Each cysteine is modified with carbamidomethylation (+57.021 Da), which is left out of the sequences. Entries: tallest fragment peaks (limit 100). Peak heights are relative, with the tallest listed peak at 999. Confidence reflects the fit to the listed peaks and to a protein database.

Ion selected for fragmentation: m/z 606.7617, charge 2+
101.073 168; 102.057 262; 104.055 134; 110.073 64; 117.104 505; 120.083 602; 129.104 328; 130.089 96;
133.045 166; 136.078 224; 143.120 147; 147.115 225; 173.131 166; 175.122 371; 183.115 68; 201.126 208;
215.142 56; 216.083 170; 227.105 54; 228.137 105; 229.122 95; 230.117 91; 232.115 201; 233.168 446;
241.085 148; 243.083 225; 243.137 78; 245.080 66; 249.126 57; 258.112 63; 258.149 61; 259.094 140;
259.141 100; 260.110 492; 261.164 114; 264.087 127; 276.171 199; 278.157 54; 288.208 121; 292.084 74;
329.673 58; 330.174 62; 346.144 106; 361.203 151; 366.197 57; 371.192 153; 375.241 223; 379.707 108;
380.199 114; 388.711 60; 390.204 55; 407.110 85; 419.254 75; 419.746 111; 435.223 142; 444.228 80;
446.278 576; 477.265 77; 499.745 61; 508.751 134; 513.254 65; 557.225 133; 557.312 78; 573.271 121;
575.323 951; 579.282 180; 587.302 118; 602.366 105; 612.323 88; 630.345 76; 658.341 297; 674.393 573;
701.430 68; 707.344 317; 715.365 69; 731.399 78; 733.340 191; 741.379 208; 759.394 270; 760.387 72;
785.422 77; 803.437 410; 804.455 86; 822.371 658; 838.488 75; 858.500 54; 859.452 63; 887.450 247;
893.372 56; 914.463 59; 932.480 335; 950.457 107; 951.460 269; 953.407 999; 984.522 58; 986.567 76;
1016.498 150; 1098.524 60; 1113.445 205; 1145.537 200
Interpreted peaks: 101.073: Q immonium, 104.055: M immonium, 133.045: C(cam) immonium, 175.122: y1, 232.115: a2, 260.110: b2, 288.208: y2, 407.110: int. CMD, 419.254: y3, 557.225: y8²⁺, 579.282: y4, 707.344: y5, 822.371: y6, 953.407: y7, 1113.445: y8
Best match: VCMDQCMIR
Conf.: secure, 99%
Modifications: only the fixed ones
Elemental formula: C46H81N15O15S4
Cleavages seen: 8 of 8
Likely interfering peptide: FGRPEATQEEVEAVTR (3+), giving 276.171: y2, 361.203: b3, 375.241: y3, 446.278: y4, 575.323: y5, 587.302: b5, 658.341: b6, 674.393: y6, 759.394: b7, 803.437: y7, 887.450: b8, 932.480: y8, 1016.498: b9, 1145.537: b10

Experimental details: Sample conditions: material: bacterial cells; medium: meat simulation medium; time: exponential growth phase. The sample was digested using trypsin. The instrument in this experiment was Q Exactive HF-X; ions were fragmented by HCD.